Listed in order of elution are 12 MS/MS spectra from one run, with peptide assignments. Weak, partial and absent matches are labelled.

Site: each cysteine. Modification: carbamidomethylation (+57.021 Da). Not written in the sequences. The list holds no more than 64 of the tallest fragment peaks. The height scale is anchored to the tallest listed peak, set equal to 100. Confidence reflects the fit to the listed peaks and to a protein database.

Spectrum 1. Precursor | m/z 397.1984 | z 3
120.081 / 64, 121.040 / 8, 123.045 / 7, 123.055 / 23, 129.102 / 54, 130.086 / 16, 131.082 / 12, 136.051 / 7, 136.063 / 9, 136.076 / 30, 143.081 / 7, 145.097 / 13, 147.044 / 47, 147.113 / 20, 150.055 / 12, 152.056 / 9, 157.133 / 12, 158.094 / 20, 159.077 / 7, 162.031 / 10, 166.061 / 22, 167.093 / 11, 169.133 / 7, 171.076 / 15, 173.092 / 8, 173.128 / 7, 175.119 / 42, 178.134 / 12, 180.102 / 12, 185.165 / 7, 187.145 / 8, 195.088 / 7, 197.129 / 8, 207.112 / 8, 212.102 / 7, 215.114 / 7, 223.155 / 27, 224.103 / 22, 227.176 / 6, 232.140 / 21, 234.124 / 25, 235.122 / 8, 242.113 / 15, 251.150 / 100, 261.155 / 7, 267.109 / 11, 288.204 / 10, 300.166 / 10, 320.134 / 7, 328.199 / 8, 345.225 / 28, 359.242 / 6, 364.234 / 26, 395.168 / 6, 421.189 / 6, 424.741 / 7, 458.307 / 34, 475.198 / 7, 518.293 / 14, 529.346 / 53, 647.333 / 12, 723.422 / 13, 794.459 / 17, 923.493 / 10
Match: no reliable match

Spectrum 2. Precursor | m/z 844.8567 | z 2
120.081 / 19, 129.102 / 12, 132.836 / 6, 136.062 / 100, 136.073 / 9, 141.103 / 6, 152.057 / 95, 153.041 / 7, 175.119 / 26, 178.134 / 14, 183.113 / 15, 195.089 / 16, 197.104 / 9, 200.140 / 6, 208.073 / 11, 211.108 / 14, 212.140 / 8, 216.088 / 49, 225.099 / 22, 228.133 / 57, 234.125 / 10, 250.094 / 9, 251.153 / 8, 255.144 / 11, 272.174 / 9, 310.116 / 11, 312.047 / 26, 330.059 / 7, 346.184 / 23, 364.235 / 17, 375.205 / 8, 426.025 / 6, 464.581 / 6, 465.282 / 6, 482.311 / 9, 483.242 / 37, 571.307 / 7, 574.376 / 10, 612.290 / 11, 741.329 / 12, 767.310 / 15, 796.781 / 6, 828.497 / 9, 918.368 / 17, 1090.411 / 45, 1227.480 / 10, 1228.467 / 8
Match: unassigned

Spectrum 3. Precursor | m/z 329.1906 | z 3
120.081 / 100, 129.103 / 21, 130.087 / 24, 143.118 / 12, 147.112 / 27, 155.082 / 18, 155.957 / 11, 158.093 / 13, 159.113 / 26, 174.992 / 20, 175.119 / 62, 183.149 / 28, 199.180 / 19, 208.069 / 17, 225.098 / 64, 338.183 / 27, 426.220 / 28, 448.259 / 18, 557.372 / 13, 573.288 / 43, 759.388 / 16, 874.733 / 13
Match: LLSVFHNR
ID confidence: fairly confident
Molecular formula: C45H72N14O11 | Monoisotopic mass: 984.5505 Da | Precursor error: -0.5 ppm
Interpreted peaks:
120.081	imm(F)
158.093	y1-NH3
175.119	y1
199.180	a2
426.220	y3
573.288	y4
759.388	y6

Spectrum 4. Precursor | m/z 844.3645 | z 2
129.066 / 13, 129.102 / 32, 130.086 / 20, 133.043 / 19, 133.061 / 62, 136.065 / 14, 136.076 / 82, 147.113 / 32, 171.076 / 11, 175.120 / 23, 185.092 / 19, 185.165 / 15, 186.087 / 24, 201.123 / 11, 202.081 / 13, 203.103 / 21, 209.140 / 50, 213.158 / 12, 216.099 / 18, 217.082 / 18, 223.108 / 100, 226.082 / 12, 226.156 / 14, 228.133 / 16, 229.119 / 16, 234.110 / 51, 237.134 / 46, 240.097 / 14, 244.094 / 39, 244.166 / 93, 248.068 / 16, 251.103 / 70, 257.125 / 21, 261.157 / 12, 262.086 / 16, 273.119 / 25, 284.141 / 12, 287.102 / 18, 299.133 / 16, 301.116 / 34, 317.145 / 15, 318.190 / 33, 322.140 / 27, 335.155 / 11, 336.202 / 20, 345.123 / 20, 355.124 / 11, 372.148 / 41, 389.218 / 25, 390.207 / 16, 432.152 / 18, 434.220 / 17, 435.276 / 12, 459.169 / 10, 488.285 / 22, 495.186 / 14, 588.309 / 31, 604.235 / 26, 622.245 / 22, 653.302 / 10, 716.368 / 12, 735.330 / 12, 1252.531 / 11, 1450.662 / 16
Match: unidentified

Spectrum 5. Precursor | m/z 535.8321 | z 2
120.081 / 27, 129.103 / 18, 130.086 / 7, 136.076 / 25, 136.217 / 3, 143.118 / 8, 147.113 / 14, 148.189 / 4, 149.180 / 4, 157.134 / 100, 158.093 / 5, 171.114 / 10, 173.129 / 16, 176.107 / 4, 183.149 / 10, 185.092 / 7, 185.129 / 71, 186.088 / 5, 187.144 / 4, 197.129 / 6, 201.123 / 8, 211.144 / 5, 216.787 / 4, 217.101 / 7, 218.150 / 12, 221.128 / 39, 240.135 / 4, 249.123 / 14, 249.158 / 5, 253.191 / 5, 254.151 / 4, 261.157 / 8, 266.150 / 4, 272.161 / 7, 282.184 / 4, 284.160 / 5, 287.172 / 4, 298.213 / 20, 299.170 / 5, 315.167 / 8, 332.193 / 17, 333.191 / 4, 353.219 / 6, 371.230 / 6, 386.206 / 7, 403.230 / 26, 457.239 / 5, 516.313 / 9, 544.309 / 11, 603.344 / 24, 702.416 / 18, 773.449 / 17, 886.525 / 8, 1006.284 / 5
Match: ALLKAENLAK
ID confidence: tentative
Interpreted peaks:
129.103	y1-H2O
130.086	y1-NH3
147.113	y1
157.134	a2
185.129	b2
201.123	y2-NH3
218.150	y2
298.213	b3
299.170	int. NLA
773.449	y7

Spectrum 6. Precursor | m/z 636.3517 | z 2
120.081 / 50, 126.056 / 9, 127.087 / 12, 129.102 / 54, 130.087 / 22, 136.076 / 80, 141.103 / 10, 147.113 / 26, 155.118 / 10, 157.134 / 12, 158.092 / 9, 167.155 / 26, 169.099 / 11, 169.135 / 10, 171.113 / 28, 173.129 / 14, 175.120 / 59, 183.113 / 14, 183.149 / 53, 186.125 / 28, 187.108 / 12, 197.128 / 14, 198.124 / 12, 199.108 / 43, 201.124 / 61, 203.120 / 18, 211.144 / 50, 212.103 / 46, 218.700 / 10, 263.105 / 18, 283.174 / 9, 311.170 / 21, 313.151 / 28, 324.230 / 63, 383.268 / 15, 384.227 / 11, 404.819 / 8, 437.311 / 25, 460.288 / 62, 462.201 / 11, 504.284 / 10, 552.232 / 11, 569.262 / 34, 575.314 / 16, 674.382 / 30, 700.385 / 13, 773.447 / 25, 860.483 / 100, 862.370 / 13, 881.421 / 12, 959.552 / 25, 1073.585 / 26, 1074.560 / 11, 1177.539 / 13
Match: unidentified

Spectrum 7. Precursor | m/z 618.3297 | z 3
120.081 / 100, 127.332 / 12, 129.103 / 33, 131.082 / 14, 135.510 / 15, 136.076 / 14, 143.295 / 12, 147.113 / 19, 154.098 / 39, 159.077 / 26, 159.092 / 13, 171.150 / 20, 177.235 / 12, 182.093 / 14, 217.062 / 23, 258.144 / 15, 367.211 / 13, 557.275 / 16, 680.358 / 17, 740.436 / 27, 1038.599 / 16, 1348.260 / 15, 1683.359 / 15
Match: not identified

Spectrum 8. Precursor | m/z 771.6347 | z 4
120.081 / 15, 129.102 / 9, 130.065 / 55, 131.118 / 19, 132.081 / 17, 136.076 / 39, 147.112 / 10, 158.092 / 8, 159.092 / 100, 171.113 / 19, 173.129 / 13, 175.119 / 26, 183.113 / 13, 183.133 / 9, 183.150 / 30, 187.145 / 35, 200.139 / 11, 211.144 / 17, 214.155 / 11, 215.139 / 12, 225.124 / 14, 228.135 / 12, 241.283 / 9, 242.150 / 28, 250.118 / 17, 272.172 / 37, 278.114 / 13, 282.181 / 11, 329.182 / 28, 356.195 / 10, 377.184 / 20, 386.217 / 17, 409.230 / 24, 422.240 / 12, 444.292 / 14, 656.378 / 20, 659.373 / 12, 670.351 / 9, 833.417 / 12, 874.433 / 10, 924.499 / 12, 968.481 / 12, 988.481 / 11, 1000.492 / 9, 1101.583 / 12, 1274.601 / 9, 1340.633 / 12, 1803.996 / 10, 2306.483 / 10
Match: unassigned

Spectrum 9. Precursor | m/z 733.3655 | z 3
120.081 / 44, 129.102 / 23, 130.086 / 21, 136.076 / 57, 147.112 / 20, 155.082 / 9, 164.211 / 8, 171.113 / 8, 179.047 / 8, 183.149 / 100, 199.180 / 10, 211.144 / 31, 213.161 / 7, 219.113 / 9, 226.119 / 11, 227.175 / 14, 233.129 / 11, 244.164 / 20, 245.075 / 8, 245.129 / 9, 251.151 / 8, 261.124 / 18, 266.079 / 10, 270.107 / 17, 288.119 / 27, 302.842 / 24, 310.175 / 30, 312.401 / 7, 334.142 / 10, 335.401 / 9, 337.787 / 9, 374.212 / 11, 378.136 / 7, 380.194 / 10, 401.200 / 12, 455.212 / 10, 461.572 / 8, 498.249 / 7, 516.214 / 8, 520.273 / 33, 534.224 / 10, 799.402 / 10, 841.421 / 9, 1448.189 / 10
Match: unassigned

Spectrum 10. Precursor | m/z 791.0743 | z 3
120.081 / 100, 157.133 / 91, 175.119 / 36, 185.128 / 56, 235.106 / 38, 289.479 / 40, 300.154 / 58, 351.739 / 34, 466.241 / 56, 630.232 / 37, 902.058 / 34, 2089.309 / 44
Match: ALDFFEIQALEFIRPDYQR
ID confidence: tentative
Interpreted peaks:
120.081	imm(F)
157.133	a2
175.119	y1
185.128	b2
300.154	b3
466.241	y3

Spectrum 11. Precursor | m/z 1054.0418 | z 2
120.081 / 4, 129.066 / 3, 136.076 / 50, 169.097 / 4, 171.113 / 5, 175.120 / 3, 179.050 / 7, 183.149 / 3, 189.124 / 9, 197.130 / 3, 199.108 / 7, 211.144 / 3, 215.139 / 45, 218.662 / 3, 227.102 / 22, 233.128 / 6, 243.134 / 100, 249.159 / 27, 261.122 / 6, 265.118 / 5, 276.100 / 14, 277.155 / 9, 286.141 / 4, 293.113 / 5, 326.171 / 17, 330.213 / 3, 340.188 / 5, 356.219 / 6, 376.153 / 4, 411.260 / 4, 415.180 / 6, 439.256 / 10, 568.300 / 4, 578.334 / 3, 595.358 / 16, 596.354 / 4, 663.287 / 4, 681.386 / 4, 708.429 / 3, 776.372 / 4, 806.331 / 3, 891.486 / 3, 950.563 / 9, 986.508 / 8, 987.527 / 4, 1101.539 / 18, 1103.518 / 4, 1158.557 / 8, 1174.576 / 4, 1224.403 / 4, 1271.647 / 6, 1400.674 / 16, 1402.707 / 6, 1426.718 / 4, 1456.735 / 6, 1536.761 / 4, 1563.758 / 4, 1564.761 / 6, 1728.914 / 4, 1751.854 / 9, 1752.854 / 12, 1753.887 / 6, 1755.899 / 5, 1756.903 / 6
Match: no confident match

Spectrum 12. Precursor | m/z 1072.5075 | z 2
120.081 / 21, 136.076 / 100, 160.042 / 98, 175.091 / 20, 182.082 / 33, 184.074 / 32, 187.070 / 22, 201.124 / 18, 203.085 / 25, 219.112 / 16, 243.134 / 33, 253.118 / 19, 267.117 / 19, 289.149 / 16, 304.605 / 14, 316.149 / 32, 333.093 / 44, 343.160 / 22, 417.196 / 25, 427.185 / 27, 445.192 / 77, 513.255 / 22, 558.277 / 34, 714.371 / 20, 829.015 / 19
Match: no confident match

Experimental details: Species listed for the study: Candida albicans and Proteus mirabilis HI4320. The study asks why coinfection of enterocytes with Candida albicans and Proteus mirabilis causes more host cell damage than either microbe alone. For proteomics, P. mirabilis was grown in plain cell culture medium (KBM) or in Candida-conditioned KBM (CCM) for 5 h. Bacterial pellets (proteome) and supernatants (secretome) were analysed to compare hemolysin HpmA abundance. Sample conditions: strain: HI4320; medium: KBM cell culture medium; treatment: none (unconditioned medium); time: 5 h. Proteins were subjected to digestion with trypsin. Mass spectrometer used: Q Exactive HF.